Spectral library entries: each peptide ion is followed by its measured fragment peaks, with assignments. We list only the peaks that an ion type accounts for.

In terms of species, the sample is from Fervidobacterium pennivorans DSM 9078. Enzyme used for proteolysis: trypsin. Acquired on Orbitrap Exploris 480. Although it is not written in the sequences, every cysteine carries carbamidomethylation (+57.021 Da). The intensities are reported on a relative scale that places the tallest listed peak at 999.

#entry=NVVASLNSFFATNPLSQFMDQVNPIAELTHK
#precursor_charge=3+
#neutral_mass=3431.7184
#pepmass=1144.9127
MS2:
m_z: 2068.028 | intensity: 138 | ion: y18
m_z: 1857.916 | intensity: 107 | ion: y16
m_z: 1770.897 | intensity: 45 | ion: y15
m_z: 1753.868 | intensity: 45 | ion: y15-NH3
m_z: 1642.827 | intensity: 142 | ion: y14
m_z: 1495.756 | intensity: 140 | ion: y13
m_z: 1425.188 | intensity: 49 | ion: y25 2+
m_z: 1251.636 | intensity: 106 | ion: b12
m_z: 1251.115 | intensity: 56 | ion: y22 2+
m_z: 1249.686 | intensity: 136 | ion: y11
m_z: 1232.665 | intensity: 67 | ion: y11-NH3
m_z: 1177.605 | intensity: 53 | ion: y21 2+
m_z: 1121.630 | intensity: 124 | ion: y10
m_z: 1034.530 | intensity: 132 | ion: y18 2+
m_z: 1022.561 | intensity: 348 | ion: y9
m_z: 1005.544 | intensity: 41 | ion: y9-NH3
m_z: 929.452 | intensity: 43 | ion: y16 2+
m_z: 908.519 | intensity: 423 | ion: y8
m_z: 698.383 | intensity: 185 | ion: b7
m_z: 627.344 | intensity: 115 | ion: y5
m_z: 566.331 | intensity: 80 | ion: b6-H2O
m_z: 498.303 | intensity: 98 | ion: y4
m_z: 471.258 | intensity: 61 | ion: b5
m_z: 454.232 | intensity: 53 | ion: b5-NH3
m_z: 453.245 | intensity: 93 | ion: b5-H2O
m_z: 426.233 | intensity: 56 | ion: int TNPL
m_z: 396.224 | intensity: 51 | ion: int NPIA
m_z: 385.221 | intensity: 125 | ion: y3
m_z: 384.228 | intensity: 129 | ion: b4
m_z: 313.187 | intensity: 504 | ion: b3
m_z: 298.176 | intensity: 55 | ion: int PLS
m_z: 284.171 | intensity: 93 | ion: y2
m_z: 258.145 | intensity: 54 | ion: int VAS
m_z: 240.135 | intensity: 53 | ion: int VAS-H2O
m_z: 214.118 | intensity: 959 | ion: b2
m_z: 211.144 | intensity: 43 | ion: int PL
m_z: 186.123 | intensity: 999 | ion: a2
m_z: 183.149 | intensity: 67 | ion: int PL-CO
m_z: 171.113 | intensity: 53 | ion: int VA
m_z: 120.081 | intensity: 85 | ion: imm. F
//
Assignment confidence: confident, 99%